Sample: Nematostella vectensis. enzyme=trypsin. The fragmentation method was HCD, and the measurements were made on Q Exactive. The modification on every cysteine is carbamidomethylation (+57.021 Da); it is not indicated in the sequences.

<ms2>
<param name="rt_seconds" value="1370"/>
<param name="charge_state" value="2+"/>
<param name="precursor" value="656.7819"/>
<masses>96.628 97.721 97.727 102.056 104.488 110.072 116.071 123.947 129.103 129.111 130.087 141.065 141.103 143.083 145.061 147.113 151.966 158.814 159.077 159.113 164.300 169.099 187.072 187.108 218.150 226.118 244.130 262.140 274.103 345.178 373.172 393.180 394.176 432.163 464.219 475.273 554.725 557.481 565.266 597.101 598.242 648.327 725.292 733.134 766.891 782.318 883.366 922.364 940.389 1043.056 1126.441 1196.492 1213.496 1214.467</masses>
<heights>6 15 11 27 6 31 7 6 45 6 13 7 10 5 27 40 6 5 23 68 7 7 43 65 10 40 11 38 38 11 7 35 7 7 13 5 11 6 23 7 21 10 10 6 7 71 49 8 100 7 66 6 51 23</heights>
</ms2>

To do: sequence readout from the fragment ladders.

Precursor: m/z 656.7819; charge: 2+; neutral mass: 1311.549 Da.

y ladder from the C-terminus, baseline water + proton = 19.018:
y1 147.113: +128.095 = K
y2 262.140: +115.027 = D
y3 393.180: +131.040 = M
y4 464.219: +71.039 = A
y5 565.266: +101.047 = T
y6 725.292: +160.026 = C(+57.02)
y7 782.318: +57.026 = G
y8 883.366: +101.048 = T
y9 940.389: +57.023 = G
Remainder from the last y ion to MH+: 372.17 = a mass that would fit W + W

Series: b; read from: N-terminus; start: a proton (1.007):
b2 187.108: +186.101 = maybe S + V; order not shown
b3 244.130: +57.022 = G
b4 373.172: +129.042 = E

These steps get as far as [gap 186.101]GEGTGCTAMDK, leaving the gaps open.

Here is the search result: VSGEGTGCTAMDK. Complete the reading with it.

186.101: VS, 186.100 by calculation
The peptide's calculated mass is 1311.544 Da.

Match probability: 99%
Assigned peaks: 147.113 is y(1) +K | 262.140 is y(2) +D | 393.180 is y(3) +M | 464.219 is y(4) +A | 565.266 is y(5) +T | 725.292 is y(6) +C | 782.318 is y(7) +G | 883.366 is y(8) +T | 940.389 is y(9) +G | 187.108 is b(2) +VS | 244.130 is b(3) +G | 373.172 is b(4) +E | 129.103 is y(1)-H2O | 130.087 is y(1)-NH3 | 554.725 is y(11)-H2O(2+) | 598.242 is y(12)-H2O(2+) | 169.099 is b(2)-H2O | 226.118 is b(3)-H2O | 159.113 is a(2) | 345.178 is a(4) | 141.065 is GT-H2O internal | 145.061 is SG internal | 159.077 is GT internal | 187.072 is GE internal | 274.103 is SGE internal | 102.056 is immonium E